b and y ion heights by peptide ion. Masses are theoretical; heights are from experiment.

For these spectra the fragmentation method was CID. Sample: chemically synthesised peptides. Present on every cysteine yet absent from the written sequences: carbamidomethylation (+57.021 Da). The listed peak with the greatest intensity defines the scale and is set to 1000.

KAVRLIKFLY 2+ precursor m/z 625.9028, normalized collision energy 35
182.081 | 10 [y1]
295.165 | 90 [y2]
405.290 | 90 [b7++]
442.234 | 50 [y3]
455.309 | 30 [b4]
478.824 | 310 [b8++]
526.337 | 60 [y8++]
535.366 | 1000 [b9++]
561.855 | 80 [y9++]
568.393 | 40 [b5]
570.329 | 110 [y4]
681.477 | 250 [b6]
683.413 | 20 [y5]
809.572 | 350 [b7]
952.598 | 20 [y7]
956.640 | 140 [b8]
1051.666 | 20 [y8]
1069.724 | 10 [b9]
1122.703 | 40 [y9]

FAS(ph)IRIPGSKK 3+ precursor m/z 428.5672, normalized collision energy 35
147.113 | 70 [y1]
219.113 | 360 [b2]
258.661 | 130 [y5++]
275.208 | 10 [y2]
315.203 | 50 [y6++]
328.152 | 260 [b5++]
384.694 | 300 [b6++]
386.111 | 120 [b3]
393.253 | 220 [y7++]
419.261 | 200 [y4]
449.795 | 320 [y8++]
499.195 | 30 [b4]
505.247 | 10 [b9++]
516.314 | 290 [y5]
533.294 | 1000 [y9++]
569.294 | 480 [b10++]
629.398 | 50 [y6]
655.296 | 80 [b5]
768.380 | 110 [b6]
1009.487 | 10 [b9]

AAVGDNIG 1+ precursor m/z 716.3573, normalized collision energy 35
303.166 | 10 [y3]
414.198 | 60 [b5]
475.215 | 40 [y5]
528.241 | 110 [b6]
574.283 | 280 [y6]
641.325 | 1000 [b7]

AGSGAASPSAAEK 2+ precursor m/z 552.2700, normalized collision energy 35
216.098 | 70 [b3]
273.119 | 20 [b4]
276.155 | 30 [y2]
344.156 | 220 [b5]
345.177 | 30 [y7++]
347.193 | 50 [y3]
380.695 | 40 [y8++]
415.194 | 230 [b6]
416.214 | 40 [y9++]
418.230 | 30 [y4]
444.725 | 50 [y10++]
488.241 | 260 [y11++]
502.226 | 180 [b7]
505.262 | 280 [y5]
516.751 | 100 [y12++]
599.278 | 30 [b8]
602.314 | 590 [y6]
686.310 | 90 [b9]
689.346 | 890 [y7]
757.348 | 40 [b10]
760.384 | 1000 [y8]
828.385 | 40 [b11]
831.421 | 130 [y9]
888.442 | 120 [y10]
957.427 | 80 [b12]
975.474 | 30 [y11]

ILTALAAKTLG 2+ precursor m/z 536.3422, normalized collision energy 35
189.123 | 70 [y2]
227.175 | 116 [b2]
280.674 | 47 [y6++]
290.171 | 58 [y3]
328.223 | 58 [b3]
391.760 | 23 [b8++]
399.260 | 105 [b4]
418.266 | 233 [y4]
423.258 | 70 [y9++]
442.284 | 151 [b9++]
479.800 | 35 [y10++]
489.303 | 1000 [y5]
498.826 | 326 [b10++]
512.344 | 291 [b5]
560.340 | 523 [y6]
583.381 | 244 [b6]
654.419 | 209 [b7]
673.424 | 267 [y7]
744.461 | 105 [y8]
782.513 | 163 [b8]
845.509 | 442 [y9]
883.561 | 604 [b9]

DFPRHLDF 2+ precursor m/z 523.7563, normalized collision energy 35
166.086 | 50 [y1]
263.103 | 150 [b2]
281.113 | 140 [y2]
327.161 | 40 [b5++]
360.155 | 20 [b3]
383.703 | 460 [b6++]
392.709 | 780 [y6++]
394.197 | 60 [y3]
441.217 | 910 [b7++]
466.243 | 1000 [y7++]
516.257 | 20 [b4]
531.256 | 30 [y4]
653.315 | 150 [b5]
687.357 | 50 [y5]
766.399 | 180 [b6]
784.410 | 420 [y6]
881.426 | 90 [b7]

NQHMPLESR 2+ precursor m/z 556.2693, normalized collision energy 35
175.119 | 49 [y1]
243.109 | 131 [b2]
262.151 | 246 [y2]
361.176 | 16 [b6++]
366.689 | 16 [y6++]
380.168 | 213 [b3]
391.194 | 49 [y3]
425.697 | 66 [b7++]
435.219 | 1000 [y7++]
469.213 | 197 [b8++]
499.248 | 131 [y8++]
504.278 | 262 [y4]
511.208 | 524 [b4]
601.330 | 935 [y5]
608.261 | 49 [b5]
721.345 | 49 [b6]
732.371 | 443 [y6]
850.388 | 246 [b7]
869.430 | 574 [y7]
937.420 | 49 [b8]

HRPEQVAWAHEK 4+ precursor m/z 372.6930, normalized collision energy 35
131.078 | 10 [b3+++]
147.113 | 60 [y1]
207.111 | 150 [y3++]
242.629 | 100 [y4++]
247.794 | 30 [y6+++]
249.801 | 10 [b6+++]
260.635 | 50 [b4++]
273.480 | 10 [b7+++]
276.155 | 70 [y2]
294.167 | 70 [b2]
324.664 | 570 [b5++]
335.669 | 170 [y5++]
359.186 | 50 [b9+++]
366.517 | 90 [y9+++]
374.198 | 10 [b6++]
391.220 | 10 [b3]
398.868 | 60 [y10+++]
404.872 | 170 [b10+++]
409.717 | 1000 [b7++]
413.214 | 380 [y3]
420.722 | 20 [y7++]
447.886 | 340 [b11+++]
450.902 | 40 [y11+++]
484.251 | 380 [y4]
502.757 | 250 [b8++]
520.263 | 30 [b4]
538.275 | 250 [b9++]
597.799 | 30 [y10++]
606.805 | 20 [b10++]
648.321 | 90 [b5]
670.331 | 190 [y5]
671.326 | 80 [b11++]
741.368 | 20 [y6]
747.390 | 20 [b6]
818.427 | 50 [b7]

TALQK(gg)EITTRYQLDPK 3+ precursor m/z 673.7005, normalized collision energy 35
244.166 | 540 [y2]
286.176 | 20 [b3]
359.193 | 10 [y3]
414.235 | 30 [b4]
472.277 | 20 [y4]
500.277 | 10 [b8++]
510.777 | 20 [y8++]
550.801 | 20 [b9++]
561.301 | 50 [y9++]
600.335 | 20 [y5]
617.843 | 100 [y10++]
628.852 | 40 [b10++]
656.373 | 180 [b5]
682.364 | 40 [y11++]
710.383 | 30 [b11++]
763.398 | 20 [y6]
774.412 | 140 [b12++]
785.415 | 60 [b6]
803.433 | 170 [y12++]
830.954 | 170 [b13++]
867.463 | 120 [y13++]
888.468 | 1000 [b14++]
898.499 | 70 [b7]
919.500 | 40 [y7]
924.005 | 360 [y14++]
959.523 | 20 [y15++]
999.547 | 30 [b8]
1100.595 | 30 [b9]
1121.595 | 30 [y9]
1256.696 | 30 [b10]
1363.722 | 30 [y11]
1419.759 | 20 [b11]

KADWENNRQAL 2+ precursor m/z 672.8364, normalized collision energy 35
200.139 | 40 [b2]
203.139 | 10 [y2]
315.166 | 470 [b3]
315.648 | 90 [b5++]
331.198 | 10 [y3]
372.669 | 10 [b6++]
429.691 | 20 [b7++]
487.299 | 80 [y4]
501.246 | 110 [b4]
507.741 | 100 [b8++]
571.771 | 510 [b9++]
573.270 | 60 [y9++]
601.342 | 170 [y5]
607.289 | 930 [b10++]
608.789 | 130 [y10++]
630.288 | 150 [b5]
715.385 | 540 [y6]
744.331 | 30 [b6]
844.427 | 400 [y7]
858.374 | 20 [b7]
1014.475 | 160 [b8]
1030.506 | 1000 [y8]
1145.533 | 410 [y9]
1216.571 | 400 [y10]

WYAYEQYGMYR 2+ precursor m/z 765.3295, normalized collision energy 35
338.182 | 90 [y2]
350.150 | 240 [b2]
421.187 | 290 [b3]
469.223 | 90 [y3]
526.244 | 380 [y4]
555.240 | 20 [y8++]
584.250 | 60 [b4]
590.758 | 20 [y9++]
672.290 | 40 [y10++]
689.308 | 340 [y5]
713.293 | 110 [b5]
817.366 | 330 [y6]
841.352 | 80 [b6]
946.409 | 450 [y7]
1004.415 | 90 [b7]
1061.436 | 30 [b8]
1109.472 | 510 [y8]
1180.509 | 1000 [y9]
1192.477 | 50 [b9]
1343.573 | 50 [y10]
1355.540 | 40 [b10]

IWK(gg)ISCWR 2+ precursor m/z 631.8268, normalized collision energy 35
300.171 | 180 [b2]
328.200 | 40 [b4++]
361.198 | 110 [y2]
371.716 | 60 [b5++]
482.245 | 450 [y6++]
521.229 | 200 [y3]
542.309 | 830 [b3]
544.771 | 60 [b7++]
575.285 | 550 [y7++]
608.261 | 930 [y4]
655.393 | 250 [b4]
721.345 | 1000 [y5]
742.425 | 120 [b5]
902.455 | 70 [b6]
963.483 | 680 [y6]
1088.535 | 60 [b7]
1149.562 | 20 [y7]

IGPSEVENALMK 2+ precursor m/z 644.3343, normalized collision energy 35
278.153 | 30 [y2]
353.184 | 10 [y6++]
391.237 | 20 [y3]
462.274 | 20 [y4]
467.239 | 10 [y8++]
484.240 | 30 [b5]
510.755 | 10 [y9++]
559.282 | 1000 [y10++]
576.317 | 50 [y5]
583.309 | 30 [b6]
587.792 | 170 [y11++]
705.360 | 110 [y6]
712.351 | 10 [b7]
804.428 | 150 [y7]
897.431 | 10 [b9]
933.471 | 70 [y8]
1010.515 | 30 [b10]
1020.503 | 40 [y9]
1117.556 | 20 [y10]
1141.556 | 30 [b11]
1174.577 | 40 [y11]

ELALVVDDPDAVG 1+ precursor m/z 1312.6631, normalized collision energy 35
427.255 | 10 [b4]
526.324 | 40 [b5]
625.392 | 80 [b6]
688.278 | 20 [y7]
740.419 | 30 [b7]
787.347 | 40 [y8]
855.446 | 160 [b8]
886.415 | 30 [y9]
1067.526 | 30 [b10]
1138.563 | 480 [b11]
1237.631 | 1000 [b12]